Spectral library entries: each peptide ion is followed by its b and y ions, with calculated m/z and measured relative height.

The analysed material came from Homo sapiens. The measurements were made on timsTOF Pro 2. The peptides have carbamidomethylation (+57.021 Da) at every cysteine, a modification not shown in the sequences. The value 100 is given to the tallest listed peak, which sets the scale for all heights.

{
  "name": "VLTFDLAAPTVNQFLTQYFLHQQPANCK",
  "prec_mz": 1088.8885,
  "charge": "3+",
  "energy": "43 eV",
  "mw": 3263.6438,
  "data": [[576.303,35,"b5"],[589.276,74,"y5"],[689.387,90,"b6"],[760.424,64,"b7"],[831.461,12,"b8"],[874.433,100,"y14(2+)"],[1217.602,84,"y20(2+)"],[1253.121,48,"y21(2+)"]]
}

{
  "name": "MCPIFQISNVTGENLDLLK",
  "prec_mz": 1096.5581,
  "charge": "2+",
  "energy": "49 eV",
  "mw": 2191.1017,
  "data": [[292.078,92,"b2"],[373.281,55,"y3"],[389.131,58,"b3"],[488.308,32,"y4"],[502.215,68,"b4"],[649.284,100,"b5"],[715.435,75,"y6"],[777.342,35,"b6"],[844.477,36,"y7"],[890.426,85,"b7"],[901.499,35,"y8"],[977.458,50,"b8"],[1002.547,58,"y9"],[1091.501,46,"b9"],[1101.615,39,"y10"],[1190.570,25,"b10"],[1215.658,41,"y11"],[1291.617,15,"b11"],[1302.690,26,"y12"],[1415.774,65,"y13"],[1690.901,40,"y15"]]
}

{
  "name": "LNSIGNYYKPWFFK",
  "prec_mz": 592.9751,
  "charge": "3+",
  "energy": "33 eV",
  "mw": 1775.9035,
  "data": [[228.134,16,"b2"],[294.181,12,"y2"],[315.166,14,"b3"],[362.694,9,"y5(2+)"],[426.742,6,"y6(2+)"],[428.250,7,"b4"],[441.250,17,"y3"],[508.274,7,"y7(2+)"],[589.805,11,"y8(2+)"],[599.315,5,"b6"],[627.329,9,"y4"],[646.827,10,"y9(2+)"],[675.338,74,"y10(2+)"],[724.382,100,"y5"],[731.880,16,"y11(2+)"],[742.372,1,"b12(2+)"],[762.378,4,"b7"],[775.396,37,"y12(2+)"],[815.906,8,"b13(2+)"],[832.417,17,"y13(2+)"],[852.477,29,"y6"],[925.441,3,"b8"],[1015.540,36,"y7"],[1053.536,5,"b9"],[1178.603,4,"y8"],[1292.646,6,"y9"],[1336.668,3,"b11"],[1349.668,17,"y10"],[1462.752,2,"y11"]]
}

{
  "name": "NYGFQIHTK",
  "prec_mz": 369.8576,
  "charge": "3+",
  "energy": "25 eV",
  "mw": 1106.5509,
  "data": [[248.160,60,"y2"],[385.219,100,"y3"],[387.219,50,"y6(2+)"],[481.230,45,"b8(2+)"],[497.261,58,"y8(2+)"],[498.303,4,"y4"],[626.362,67,"y5"],[773.430,36,"y6"],[830.452,46,"y7"]]
}

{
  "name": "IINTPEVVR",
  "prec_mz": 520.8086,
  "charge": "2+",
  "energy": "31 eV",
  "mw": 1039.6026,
  "data": [[227.175,9,"b2"],[274.187,13,"y2"],[341.218,11,"b3"],[373.256,10,"y3"],[442.266,10,"b4"],[502.298,7,"y4"],[539.319,14,"b5"],[599.351,35,"y5"],[700.399,6,"y6"],[767.430,6,"b7"],[814.442,100,"y7"],[927.526,13,"y8"]]
}

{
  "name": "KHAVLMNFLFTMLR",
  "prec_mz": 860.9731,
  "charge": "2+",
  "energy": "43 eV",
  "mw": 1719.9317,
  "data": [[266.161,100,"b2"],[337.198,98,"b3"],[436.267,67,"b4"],[549.351,41,"b5"],[667.360,56,"y5"],[680.391,18,"b6"],[780.444,67,"y6"],[927.512,17,"y7"],[1041.555,32,"y8"],[1172.595,51,"y9"],[1285.680,32,"y10"],[1384.748,60,"y11"],[1455.785,8,"y12"]]
}

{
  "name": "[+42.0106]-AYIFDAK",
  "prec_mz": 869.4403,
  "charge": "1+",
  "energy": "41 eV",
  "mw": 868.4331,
  "data": [[277.118,46,"b2"],[333.177,100,"y3"],[390.202,89,"b3"],[480.245,59,"y4"],[537.271,19,"b4"],[593.329,45,"y5"],[652.298,36,"b5"],[723.335,88,"b6"]]
}

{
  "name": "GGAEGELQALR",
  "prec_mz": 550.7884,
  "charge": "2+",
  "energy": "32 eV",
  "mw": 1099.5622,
  "data": [[315.130,24,"b4"],[359.240,30,"y3"],[487.299,23,"y4"],[600.383,100,"y5"],[614.278,15,"b7"],[729.425,11,"y6"],[786.447,67,"y7"],[813.374,18,"b9"],[915.489,36,"y8"],[926.458,18,"b10"],[986.527,16,"y9"]]
}

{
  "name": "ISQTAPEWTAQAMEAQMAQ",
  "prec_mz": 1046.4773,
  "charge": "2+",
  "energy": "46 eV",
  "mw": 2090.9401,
  "data": [[349.154,100,"y3"],[477.213,24,"y4"],[501.267,25,"b5"],[548.250,64,"y5"],[677.292,36,"y6"],[727.362,28,"b7"],[808.333,50,"y7"],[879.370,37,"y8"],[913.441,55,"b8"],[1007.428,24,"y9"],[1014.489,55,"b9"],[1078.466,11,"y10"],[1085.526,24,"b10"],[1179.513,48,"y11"],[1213.585,20,"b11"],[1284.622,24,"b12"],[1591.688,32,"y14"]]
}

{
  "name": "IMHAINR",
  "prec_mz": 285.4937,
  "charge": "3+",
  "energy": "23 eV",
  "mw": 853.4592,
  "data": [[305.675,100,"y5(2+)"],[371.195,40,"y6(2+)"],[382.191,49,"b3"],[402.246,91,"y3"],[453.228,56,"b4"],[473.283,91,"y4"],[610.342,40,"y5"]]
}

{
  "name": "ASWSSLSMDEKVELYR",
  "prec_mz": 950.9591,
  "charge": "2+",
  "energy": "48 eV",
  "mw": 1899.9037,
  "data": [[338.182,63,"y2"],[345.156,58,"b3"],[432.188,55,"b4"],[451.266,100,"y3"],[580.309,64,"y4"],[632.304,52,"b6"],[679.377,74,"y5"],[719.336,51,"b7"],[807.472,34,"y6"],[936.515,55,"y7"],[965.403,40,"b9"],[1051.542,38,"y8"],[1094.446,26,"b10"],[1182.582,54,"y9"],[1269.614,66,"y10"],[1321.609,7,"b12"],[1556.762,15,"y13"]]
}

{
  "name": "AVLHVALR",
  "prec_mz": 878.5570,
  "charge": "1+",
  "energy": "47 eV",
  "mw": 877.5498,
  "data": [[421.256,100,"b4"],[520.324,88,"b5"],[591.361,69,"b6"],[704.445,90,"b7"],[708.452,66,"y6"]]
}

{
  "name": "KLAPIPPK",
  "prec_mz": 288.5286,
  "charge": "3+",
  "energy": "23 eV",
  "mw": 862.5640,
  "data": [[242.186,17,"b2"],[341.218,2,"y3"],[368.242,4,"y7(2+)"],[410.276,21,"b4"],[454.302,100,"y4"],[551.355,24,"y5"]]
}

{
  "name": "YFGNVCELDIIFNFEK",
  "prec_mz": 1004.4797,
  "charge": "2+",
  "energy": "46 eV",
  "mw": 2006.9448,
  "data": [[311.139,18,"b2"],[368.160,59,"b3"],[423.224,43,"y3"],[482.203,82,"b4"],[537.267,100,"y4"],[581.272,64,"b5"],[684.335,88,"y5"],[741.302,92,"b6"],[797.419,61,"y6"],[910.503,27,"y7"],[983.429,48,"b8"],[1025.530,43,"y8"],[1098.456,34,"b9"],[1138.614,59,"y9"],[1211.540,99,"b10"],[1267.657,28,"y10"],[1324.624,42,"b11"],[1427.688,6,"y11"],[1471.693,20,"b12"],[1526.756,34,"y12"],[1640.799,22,"y13"],[1697.820,14,"y14"]]
}